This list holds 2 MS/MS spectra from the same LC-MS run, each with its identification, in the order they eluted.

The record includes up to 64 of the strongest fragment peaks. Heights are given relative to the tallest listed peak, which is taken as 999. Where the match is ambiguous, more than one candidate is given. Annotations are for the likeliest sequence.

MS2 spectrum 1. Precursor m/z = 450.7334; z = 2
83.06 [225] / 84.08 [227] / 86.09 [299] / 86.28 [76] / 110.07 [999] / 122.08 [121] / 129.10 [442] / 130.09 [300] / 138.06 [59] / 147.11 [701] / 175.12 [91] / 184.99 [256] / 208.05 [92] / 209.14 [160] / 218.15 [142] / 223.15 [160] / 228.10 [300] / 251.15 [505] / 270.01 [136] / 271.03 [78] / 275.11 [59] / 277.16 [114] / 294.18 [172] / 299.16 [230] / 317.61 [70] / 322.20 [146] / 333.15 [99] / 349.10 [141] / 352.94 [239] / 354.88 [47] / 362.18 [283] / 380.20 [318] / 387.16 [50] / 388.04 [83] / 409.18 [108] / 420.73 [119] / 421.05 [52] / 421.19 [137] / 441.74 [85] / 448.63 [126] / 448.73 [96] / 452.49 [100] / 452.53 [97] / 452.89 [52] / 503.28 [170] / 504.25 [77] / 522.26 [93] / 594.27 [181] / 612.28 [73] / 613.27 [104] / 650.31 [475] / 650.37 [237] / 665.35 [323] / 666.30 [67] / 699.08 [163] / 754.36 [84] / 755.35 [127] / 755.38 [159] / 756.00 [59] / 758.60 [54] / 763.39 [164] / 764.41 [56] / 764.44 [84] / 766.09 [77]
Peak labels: 147.11 y1 +K, 218.15 y2 +A, 650.31 y6, 763.39 y7 +L, 251.15 b2 +HL, 380.20 b3 +E, 612.28 b5 +MT, 754.36 b7 +AA, 130.09 y1-NH3, 504.25 y5-NH3, 362.18 b3-H2O, 594.27 b5-H2O, 333.15 b6-H2O++, 223.15 a2, 441.74 precursor-H2O++, 110.07 imm H
Best match: HLEMTAAK, secure, 99%
Molecular formula: C38H65N11O12S | Precursor mass error: -1.4 ppm | Matched intensity: 41% | Backbone bonds with an ion: 6 of 7 | Species: Equus caballus

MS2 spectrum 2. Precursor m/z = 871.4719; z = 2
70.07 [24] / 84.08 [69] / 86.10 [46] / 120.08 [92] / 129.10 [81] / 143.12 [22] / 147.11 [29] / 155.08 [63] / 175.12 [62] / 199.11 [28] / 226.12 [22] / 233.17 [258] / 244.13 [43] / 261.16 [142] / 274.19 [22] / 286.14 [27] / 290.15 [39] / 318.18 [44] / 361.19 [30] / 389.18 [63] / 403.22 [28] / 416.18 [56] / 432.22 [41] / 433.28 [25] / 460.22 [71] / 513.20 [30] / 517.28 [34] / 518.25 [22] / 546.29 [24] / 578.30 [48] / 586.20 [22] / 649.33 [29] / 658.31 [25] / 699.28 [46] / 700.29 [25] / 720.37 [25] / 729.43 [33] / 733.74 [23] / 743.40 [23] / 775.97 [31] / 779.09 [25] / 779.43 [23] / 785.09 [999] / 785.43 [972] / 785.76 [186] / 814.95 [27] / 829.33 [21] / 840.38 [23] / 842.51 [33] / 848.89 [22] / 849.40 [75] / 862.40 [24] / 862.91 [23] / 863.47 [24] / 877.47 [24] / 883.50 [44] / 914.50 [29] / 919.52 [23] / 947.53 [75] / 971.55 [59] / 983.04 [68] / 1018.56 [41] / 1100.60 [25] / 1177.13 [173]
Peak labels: 175.12 y1 +R, 517.28 y4 +LND, 729.43 y6 +IV, 842.51 y7 +I, 971.55 y8 +E, 244.13 b2 +DK, 416.18 b4 +GD, 658.31 b6 +LE, 226.12 b2-H2O, 84.08 imm K-NH3, 86.10 imm L/I
Best match: DKGDLELEIIVLNDR, probable, 90%
Molecular formula: C75H128N20O27 | Precursor mass error: +2.0 ppm | Matched intensity: 10% | Backbone bonds with an ion: 8 of 14 | Species: Equus caballus

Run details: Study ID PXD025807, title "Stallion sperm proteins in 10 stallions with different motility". Material from Equus caballus was analysed. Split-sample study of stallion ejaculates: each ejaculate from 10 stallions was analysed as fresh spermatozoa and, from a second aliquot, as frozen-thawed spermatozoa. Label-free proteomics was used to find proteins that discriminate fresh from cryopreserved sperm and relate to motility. Sample conditions: material: spermatozoa; method: reversed-phase UHPLC, positive ESI, Q-TOF, auto MS/MS, label-free. Proteins were proteolysed with trypsin. Fragmented by CID.